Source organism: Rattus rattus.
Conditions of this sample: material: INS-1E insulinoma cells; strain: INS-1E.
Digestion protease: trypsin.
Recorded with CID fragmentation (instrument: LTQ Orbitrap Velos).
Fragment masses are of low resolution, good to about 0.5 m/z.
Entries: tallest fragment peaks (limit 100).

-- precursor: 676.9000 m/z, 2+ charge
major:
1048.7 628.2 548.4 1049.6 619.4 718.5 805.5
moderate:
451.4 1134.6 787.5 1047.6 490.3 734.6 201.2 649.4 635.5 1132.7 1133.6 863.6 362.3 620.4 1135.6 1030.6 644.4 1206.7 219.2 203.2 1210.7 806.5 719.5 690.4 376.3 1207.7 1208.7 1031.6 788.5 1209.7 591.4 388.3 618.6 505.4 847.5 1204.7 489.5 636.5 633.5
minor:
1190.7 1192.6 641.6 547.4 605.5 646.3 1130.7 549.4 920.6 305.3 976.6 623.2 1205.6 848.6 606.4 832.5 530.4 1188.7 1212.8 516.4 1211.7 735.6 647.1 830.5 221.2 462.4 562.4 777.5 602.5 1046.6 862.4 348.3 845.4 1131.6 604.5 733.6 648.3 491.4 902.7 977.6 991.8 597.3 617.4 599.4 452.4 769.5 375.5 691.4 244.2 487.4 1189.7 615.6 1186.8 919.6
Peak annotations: y1 +K[iTRAQ8plex] (451.4); y2 +P (548.4); y3 +S (635.5); y4 +V (734.6); y5 +E (863.6); y6 +Q (991.8); b1 +[iTRAQ8plex]-G (362.3); b2 +Q (490.3); b3 +E (619.4); b4 +V (718.5); b5 +S (805.5); b6 +P (902.7); y3-H2O (617.4); b3-NH3 (602.5); b5-H2O (787.5); a2 (462.4); a3 (591.4); a5 (777.5); y1 M+1 (452.4); b2 M+1 (491.4); y2 M+1 (549.4); b3 M+1 (620.4); y3 M+1 (636.5); b4 M+1 (719.5); y4 M+1 (735.6); b5 M+1 (806.5)
Candidate: [iTRAQ8plex]-GQEVSPK[iTRAQ8plex]
Posterior probability: 0.99
Modifications: an iTRAQ 8-plex tag on the N-terminus and an iTRAQ 8-plex tag on K7; Chemical formula: C45[13C]14H101N15[15N]2O18; Share of listed intensity explained: 33%; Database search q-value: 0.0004; From protein: Ubiquitin carboxyl-terminal hydrolase isozyme L1 (Uchl1, Q00981); Position in protein: 72-78; Observed mass: 1351.785 Da